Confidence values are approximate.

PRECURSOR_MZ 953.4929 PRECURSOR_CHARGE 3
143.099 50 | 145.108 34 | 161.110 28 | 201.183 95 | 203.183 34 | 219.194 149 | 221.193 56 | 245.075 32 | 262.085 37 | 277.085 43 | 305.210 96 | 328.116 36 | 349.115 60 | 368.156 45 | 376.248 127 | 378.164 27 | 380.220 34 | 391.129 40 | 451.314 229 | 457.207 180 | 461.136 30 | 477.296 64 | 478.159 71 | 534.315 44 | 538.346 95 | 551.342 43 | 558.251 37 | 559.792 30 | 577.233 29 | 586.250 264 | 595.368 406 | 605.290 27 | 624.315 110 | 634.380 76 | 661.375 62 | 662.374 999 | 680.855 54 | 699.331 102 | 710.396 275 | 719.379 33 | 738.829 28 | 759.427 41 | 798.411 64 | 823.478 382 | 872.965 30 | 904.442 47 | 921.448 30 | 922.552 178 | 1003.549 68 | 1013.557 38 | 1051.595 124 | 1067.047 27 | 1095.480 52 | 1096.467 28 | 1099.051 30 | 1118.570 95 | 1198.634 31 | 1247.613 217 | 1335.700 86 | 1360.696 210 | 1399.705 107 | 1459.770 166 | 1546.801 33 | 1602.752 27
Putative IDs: {"[+304.2054]-ATGQPPFDELVSNM[+15.9949]EVLDGSK[+304.2054]": "99%"}
Theoretical neutral mass: 2857.4629 Da; Mass error: -2.1 ppm; Organism: Phaeodactylum tricornutum; Order taken from the database: P6-F7
Peaks accounted for:
451.31  y1
538.35  y2
595.37  y3
710.40  y4
823.48  y5
922.55  y6
1051.60  y7
1198.63  y8
1399.71  y10
1099.05  y17^2
376.25  b1
477.30  b2
534.32  b3
662.37  b4
759.43  b5
1003.55  b7
1118.57  b8
1247.61  b9
1360.70  b10
1459.77  b11
1546.80  b12
1335.70  y10-CH4SO
1067.05  y17-CH4SO^2
634.38  a4
245.08  internal-DE
262.09  internal-NM[+15.9949]
277.09  internal-M[+15.9949]E
349.12  internal-SNM[+15.9949]
391.13  internal-NM[+15.9949]E
457.21  internal-PPFD
478.16  internal-SNM[+15.9949]E
586.25  internal-PPFDE
699.33  internal-PPFDEL
305.21  cleaved tag

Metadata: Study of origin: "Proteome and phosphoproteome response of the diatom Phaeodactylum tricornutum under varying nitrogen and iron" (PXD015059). This one is from Phaeodactylum tricornutum. The sample: material: cells. The peptides come from proteins digested with trypsin. Run on LTQ Orbitrap Velos.